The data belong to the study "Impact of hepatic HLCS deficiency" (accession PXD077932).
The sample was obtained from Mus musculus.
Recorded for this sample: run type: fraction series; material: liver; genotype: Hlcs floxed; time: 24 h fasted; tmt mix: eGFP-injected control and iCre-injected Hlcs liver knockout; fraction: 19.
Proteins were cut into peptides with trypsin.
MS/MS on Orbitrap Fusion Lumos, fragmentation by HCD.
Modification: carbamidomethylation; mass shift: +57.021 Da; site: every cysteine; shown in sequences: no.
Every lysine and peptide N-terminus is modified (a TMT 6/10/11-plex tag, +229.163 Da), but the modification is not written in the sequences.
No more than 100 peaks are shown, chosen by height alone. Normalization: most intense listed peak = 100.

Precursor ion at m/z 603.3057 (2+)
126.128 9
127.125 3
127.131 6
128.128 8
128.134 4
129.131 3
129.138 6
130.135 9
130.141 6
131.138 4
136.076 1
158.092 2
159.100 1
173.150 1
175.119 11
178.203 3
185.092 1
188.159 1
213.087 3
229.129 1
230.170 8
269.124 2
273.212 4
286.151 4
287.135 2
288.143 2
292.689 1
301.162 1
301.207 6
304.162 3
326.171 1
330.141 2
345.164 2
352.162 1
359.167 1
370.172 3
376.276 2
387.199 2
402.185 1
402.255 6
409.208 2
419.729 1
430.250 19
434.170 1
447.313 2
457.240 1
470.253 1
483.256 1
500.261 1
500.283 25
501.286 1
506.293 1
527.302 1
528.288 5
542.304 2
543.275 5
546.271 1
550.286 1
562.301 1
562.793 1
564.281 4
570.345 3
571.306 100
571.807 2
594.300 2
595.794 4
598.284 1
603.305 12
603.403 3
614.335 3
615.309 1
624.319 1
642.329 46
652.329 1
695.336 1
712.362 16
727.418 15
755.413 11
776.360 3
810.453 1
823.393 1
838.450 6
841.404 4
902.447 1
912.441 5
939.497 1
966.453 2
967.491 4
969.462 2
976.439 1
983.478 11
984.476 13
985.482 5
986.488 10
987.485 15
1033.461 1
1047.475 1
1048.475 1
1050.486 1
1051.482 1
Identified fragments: precursor-CH4SO²⁺ 571.306 | b4 642.329 | y4-CH4SO 500.283 | b2 430.250 | y6-CH4SO 712.362 | a5 727.418 | precursor²⁺ 603.305 | y1 175.119 | b5 755.413 | reporter ion 126.128 | reporter ion 130.135 | reporter ion 128.128 | whole tag 230.170 | b1 301.207 | b6-CH4SO 838.450 | reporter ion 129.138 | reporter ion 127.131 | reporter ion 130.141 | a2 402.255 | reporter ion 128.134 | b7-CH4SO 967.491 | y4 564.281 | y2-H2O 286.151 | reporter ion 131.138 | a1 273.212 | y7-CH4SO 841.404 | a4 614.335 | y2 304.162 | reporter ion 129.131 | reporter ion 127.125 | y6 776.360 | y1-NH3 158.092 | precursor-H2O²⁺ 594.300 | precursor-CH4SO²⁺ iso1 571.807 | y2-NH3 287.135 | y3-CH4SO 387.199 | b3 527.302 | int(PDI) 326.171 | b6 902.447 | y5-CH4SO 615.309 | y4-CH4SO iso1 501.286 | y4-H2O 546.271 | b4-H2O 624.319 | y3-NH3 434.170
Rank 1: AEPDIM[Oxidation]ER - confident, 99%
Modifications: oxidation on M6 | Molecular formula: C47[13C]4H85N12[15N]O18S | Monoisotopic mass: 1204.5961 Da | Precursor error: +0.6 ppm | Matched intensity: 74% | Bonds covered: 7 of 7 | From protein: Peroxisomal sarcosine oxidase (Pipox, Q9D826) | Precursor neutral mass: 1204.597 Da